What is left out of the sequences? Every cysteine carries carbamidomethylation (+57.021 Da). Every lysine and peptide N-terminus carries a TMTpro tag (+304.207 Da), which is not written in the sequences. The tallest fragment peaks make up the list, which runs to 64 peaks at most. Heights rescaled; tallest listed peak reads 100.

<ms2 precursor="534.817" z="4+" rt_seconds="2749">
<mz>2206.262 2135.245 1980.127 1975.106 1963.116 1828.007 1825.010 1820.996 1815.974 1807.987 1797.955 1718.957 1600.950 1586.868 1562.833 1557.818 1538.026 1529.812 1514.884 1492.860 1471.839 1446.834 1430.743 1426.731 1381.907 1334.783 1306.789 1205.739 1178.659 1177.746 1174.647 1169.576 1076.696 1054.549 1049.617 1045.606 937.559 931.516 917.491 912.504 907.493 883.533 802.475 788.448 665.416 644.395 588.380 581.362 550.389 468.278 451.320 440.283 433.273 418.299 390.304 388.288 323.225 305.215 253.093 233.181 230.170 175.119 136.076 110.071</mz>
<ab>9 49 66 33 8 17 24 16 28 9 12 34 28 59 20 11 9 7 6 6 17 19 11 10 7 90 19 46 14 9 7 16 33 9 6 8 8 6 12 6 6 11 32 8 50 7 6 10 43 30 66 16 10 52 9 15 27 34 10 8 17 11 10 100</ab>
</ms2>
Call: LPEKEEHDVK
Reliability: almost certain
Modified residues: only the fixed ones
Chemical formula: C77[13C]21H161N17[15N]6O28
Calculated monoisotopic mass: 2135.2408 Da
Bonds covered: 8 of 9
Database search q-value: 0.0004
Source protein: Bromodomain PHD finger transcription factor (Bptf, A0A8I5ZVH2)
Protein's organism: Rattus norvegicus
Precursor neutral mass: 2135.239 Da
Order not shown by the fragments: P2-E3
Assigned peaks:
imm. H: 110.071
b6+: 1334.783
y1+: 451.320
b8+: 1586.868
b1+: 418.299
y3+: 665.416
b5+: 1205.739
y2+: 550.389
intact tag: 305.215
y9+: 1718.957
b4+: 1076.696
y4+: 802.475
a6+: 1306.789
b7+: 1471.839
PEKEE internal: 917.491
HD internal: 253.093
PEKEEH internal: 1054.549
a1+: 390.304
a5+: 1177.746
PEKE internal: 788.448
b3+: 644.395
y5+: 931.516
y7+: 1492.860

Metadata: organism=Rattus norvegicus. Experimental condition: material: hippocampus; time: young adult (8 weeks old at start); tmt mix: ethanol gavage and water gavage rats; fraction: 1. Digestion enzyme: trypsin. The data come from Q Exactive HF.